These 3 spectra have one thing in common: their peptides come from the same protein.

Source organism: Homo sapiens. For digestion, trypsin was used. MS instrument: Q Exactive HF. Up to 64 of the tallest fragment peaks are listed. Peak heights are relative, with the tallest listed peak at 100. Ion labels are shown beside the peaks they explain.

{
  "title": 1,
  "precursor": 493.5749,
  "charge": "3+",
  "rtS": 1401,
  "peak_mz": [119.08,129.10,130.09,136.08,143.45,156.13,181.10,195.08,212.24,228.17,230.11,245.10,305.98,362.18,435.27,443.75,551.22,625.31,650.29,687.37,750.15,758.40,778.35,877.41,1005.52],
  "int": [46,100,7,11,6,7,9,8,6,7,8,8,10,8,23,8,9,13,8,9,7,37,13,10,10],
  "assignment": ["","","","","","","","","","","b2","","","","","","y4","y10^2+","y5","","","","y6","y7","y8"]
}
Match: TQPM[Oxidation]KVQVEC[Carbamidomethyl]SR, 99%

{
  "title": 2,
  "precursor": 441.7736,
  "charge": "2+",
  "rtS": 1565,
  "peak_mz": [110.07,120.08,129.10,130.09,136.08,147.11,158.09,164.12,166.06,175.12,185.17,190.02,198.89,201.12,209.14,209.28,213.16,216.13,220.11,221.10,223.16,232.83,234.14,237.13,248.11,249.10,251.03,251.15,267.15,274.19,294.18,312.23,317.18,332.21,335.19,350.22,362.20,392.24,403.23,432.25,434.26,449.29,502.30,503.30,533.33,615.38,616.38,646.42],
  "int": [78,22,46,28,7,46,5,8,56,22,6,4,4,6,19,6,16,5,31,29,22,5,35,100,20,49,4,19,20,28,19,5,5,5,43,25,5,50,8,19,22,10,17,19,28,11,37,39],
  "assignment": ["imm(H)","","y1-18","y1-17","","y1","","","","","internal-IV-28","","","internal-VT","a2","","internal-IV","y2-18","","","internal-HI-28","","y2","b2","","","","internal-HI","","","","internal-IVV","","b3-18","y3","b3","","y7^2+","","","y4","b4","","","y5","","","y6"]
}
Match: VHIVVTSK, 99%

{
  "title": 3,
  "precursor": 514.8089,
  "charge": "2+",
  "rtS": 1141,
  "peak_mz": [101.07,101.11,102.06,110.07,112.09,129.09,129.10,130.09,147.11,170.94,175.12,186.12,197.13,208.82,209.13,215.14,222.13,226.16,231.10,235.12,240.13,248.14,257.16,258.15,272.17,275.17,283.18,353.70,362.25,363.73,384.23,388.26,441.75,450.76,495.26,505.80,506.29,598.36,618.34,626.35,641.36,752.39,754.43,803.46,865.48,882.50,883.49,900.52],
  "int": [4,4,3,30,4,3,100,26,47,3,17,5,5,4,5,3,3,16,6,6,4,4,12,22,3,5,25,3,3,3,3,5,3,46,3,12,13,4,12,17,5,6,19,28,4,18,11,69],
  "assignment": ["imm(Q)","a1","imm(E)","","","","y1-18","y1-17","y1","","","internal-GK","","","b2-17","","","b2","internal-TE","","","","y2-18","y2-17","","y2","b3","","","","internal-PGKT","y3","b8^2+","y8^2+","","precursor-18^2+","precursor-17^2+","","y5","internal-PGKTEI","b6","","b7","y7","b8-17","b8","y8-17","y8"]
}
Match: KPGKTEIQK, 99%

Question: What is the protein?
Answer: Collagen alpha-1(XII) chain (COL12A1, Q99715).